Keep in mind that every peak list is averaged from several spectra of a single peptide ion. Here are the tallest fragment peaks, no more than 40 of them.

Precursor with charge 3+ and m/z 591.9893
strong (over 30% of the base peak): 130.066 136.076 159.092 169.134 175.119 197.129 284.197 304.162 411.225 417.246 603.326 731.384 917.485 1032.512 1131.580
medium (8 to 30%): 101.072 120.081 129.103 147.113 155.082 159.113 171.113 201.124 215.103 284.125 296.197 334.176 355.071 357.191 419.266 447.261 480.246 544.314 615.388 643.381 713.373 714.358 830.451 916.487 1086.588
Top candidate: LGLYPVVDSVQWIER
Confidence: 99%
Modified residues: none
Elemental formula: C83H128N20O23
Calculated monoisotopic mass: 1772.9461 Da
Bond coverage: 13 of 14
Residues the ladder does not order: L1-G2
Annotation: 175.119: y(1); 304.162: y(2); 417.246: y(3); 603.326: y(4); 731.384: y(5); 830.451: y(6); 917.485: y(7); 1032.512: y(8); 1131.580: y(9); 171.113: b(2); 284.197: b(3); 447.261: b(4); 544.314: b(5); 643.381: b(6); 713.373: y(5)-H2O; 714.358: y(5)-NH3; 357.191: y(5)-H2O++; 419.266: a(4); 615.388: a(6); 169.134: int PV-CO; 197.129: int PV; 215.103: int VD; 296.197: int PVV; 334.176: int GLY; 411.225: int PVVD; 101.072: imm(Q); 136.076: imm(Y); 159.092: imm(W)

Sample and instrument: The analysed material came from Escherichia coli. Method used for fragmentation: HCD.